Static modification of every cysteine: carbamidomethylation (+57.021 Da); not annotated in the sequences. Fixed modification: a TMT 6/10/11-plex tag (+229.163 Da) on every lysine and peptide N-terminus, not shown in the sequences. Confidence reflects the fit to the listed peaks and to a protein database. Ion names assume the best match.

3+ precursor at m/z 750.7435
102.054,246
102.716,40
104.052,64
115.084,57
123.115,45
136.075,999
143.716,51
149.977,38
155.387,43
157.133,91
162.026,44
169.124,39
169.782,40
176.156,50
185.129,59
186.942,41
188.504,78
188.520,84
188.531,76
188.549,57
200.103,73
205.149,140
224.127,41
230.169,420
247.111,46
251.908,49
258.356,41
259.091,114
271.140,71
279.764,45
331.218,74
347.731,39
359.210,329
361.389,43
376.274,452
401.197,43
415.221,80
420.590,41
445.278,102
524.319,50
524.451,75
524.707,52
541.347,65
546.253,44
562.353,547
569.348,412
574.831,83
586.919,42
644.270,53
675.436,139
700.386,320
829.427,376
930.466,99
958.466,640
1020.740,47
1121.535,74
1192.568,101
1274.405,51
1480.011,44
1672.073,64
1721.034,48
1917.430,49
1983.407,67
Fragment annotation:
  136.075 imm Y
  958.466 b(6)
  562.353 y(2)
  376.274 y(1)
  230.169 tag ion
  569.348 b(3)
  829.427 b(5)
  359.210 b(1)
  700.386 b(4)
  102.054 imm E
  675.436 y(3)
  259.091 EE internal
  1192.568 b(8)
  930.466 a(6)
  157.133 AI-CO internal
  331.218 a(1)
  1121.535 b(7)
  200.103 AQ internal
  271.140 AAQ internal
  541.347 a(3)
  104.052 imm M
  185.129 AI internal
Interpretation: EPLMEEYAIAAQLWK (high, 99%)
Formula: C99[13C]8H166N20[15N]2O28S; Mass error: -3.8 ppm; Bonds covered: 10 of 14; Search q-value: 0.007; From protein: AMP deaminase (AMPD3, A0A671XF21); Location: 691-705; Precursor neutral mass: 2249.209 Da

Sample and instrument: Organism of origin: Sparus aurata. Proteins were subjected to digestion with trypsin. Fragmentation = HCD.